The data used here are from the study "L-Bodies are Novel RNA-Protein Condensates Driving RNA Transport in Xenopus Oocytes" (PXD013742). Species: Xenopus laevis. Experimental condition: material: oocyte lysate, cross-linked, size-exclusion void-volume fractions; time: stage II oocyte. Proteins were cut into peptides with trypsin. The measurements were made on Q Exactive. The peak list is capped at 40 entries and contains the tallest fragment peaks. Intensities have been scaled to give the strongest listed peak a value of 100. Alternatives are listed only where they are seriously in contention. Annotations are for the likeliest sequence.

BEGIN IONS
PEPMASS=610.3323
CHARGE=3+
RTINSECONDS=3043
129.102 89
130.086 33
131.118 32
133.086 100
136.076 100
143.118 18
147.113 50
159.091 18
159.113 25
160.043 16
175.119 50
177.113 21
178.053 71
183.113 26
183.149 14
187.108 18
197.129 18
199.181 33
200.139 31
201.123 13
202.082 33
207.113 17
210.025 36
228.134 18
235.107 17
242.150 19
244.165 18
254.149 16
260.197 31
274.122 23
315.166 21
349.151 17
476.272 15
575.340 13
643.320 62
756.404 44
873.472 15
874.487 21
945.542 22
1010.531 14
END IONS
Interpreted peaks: {"y1-H2O+": 129.102, "y1-NH3+": 130.086, "imm. Y": 136.076, "y1+": 147.113, "b2-H2O+": 183.113, "b2+": 201.123, "y4++": 228.134, "y2+": 244.165, "b8+": 873.472}
Best hit: TVTVKESQIYPQNPPK (highly likely, 90%)
Modifications: none | Chemical formula: C82H133N21O26 | Theoretical neutral mass: 1827.9731 Da | Intensity explained: 29% | Bond coverage: 5 of 15 | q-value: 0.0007